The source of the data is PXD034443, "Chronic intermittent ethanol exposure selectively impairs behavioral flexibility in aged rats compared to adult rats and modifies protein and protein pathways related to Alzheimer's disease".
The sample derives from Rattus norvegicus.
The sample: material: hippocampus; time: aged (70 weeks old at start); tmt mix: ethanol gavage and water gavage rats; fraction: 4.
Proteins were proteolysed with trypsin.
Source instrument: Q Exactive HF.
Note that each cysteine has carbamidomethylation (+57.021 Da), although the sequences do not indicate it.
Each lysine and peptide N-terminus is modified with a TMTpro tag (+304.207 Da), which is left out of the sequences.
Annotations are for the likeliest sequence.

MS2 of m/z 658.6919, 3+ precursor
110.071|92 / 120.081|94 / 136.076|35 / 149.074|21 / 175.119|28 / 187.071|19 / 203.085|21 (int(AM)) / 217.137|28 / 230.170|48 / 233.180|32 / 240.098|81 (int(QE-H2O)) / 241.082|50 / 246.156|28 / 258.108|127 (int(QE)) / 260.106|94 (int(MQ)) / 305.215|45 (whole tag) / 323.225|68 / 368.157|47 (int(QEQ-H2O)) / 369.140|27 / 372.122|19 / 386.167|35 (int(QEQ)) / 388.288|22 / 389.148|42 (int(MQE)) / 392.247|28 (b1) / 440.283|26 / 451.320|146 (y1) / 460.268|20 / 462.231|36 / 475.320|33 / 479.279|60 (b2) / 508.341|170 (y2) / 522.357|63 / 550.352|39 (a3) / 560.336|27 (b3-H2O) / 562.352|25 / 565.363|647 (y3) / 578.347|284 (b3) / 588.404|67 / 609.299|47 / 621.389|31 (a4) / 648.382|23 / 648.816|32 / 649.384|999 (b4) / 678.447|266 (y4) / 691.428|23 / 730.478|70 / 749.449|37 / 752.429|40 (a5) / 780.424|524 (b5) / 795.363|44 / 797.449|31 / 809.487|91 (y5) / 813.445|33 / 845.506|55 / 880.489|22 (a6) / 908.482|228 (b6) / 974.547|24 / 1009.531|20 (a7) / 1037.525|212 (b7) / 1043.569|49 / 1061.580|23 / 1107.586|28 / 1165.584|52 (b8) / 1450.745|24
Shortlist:
1) SSVAMQEQMLGGK	99%
Calculated monoisotopic mass: 1973.0571 Da; Precursor mass error: -1.6 ppm; Explained intensity: 75%; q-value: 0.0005; Organism: Rattus norvegicus; Measured neutral mass: 1973.054 Da; Residues the ladder does not order: none